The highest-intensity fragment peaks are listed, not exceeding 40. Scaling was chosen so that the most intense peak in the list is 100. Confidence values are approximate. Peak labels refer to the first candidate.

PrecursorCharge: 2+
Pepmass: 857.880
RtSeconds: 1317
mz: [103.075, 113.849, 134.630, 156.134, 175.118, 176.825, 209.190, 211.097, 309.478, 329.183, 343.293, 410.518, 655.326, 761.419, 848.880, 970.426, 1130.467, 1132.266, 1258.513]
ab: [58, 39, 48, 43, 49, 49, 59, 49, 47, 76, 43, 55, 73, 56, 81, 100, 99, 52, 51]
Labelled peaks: {"y1": 175.118, "b3": 329.183, "y6": 655.326, "prec-18(2+)": 848.880, "y9": 970.426, "y10": 1130.467, "y11": 1258.513}
Top candidate: QSLQQC[+57.0215]GEEGQSAHR, 90%
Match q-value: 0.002; Source protein: Rho family-interacting cell polarization regulator 1 (RIPOR1, Q6ZS17); Location: 1186-1200; Organism: Homo sapiens; Observed mass: 1713.745 Da; Order not shown by the fragments: Q1-L3, G7-E9, G10-H14

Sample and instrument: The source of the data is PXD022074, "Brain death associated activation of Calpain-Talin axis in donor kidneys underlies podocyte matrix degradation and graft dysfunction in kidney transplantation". Species: Homo sapiens. Sample conditions: run type: fraction series; material: kidney cortex biopsy, pooled; fraction: gel slice 06. Digested with trypsin. Spectra from Q Exactive HF.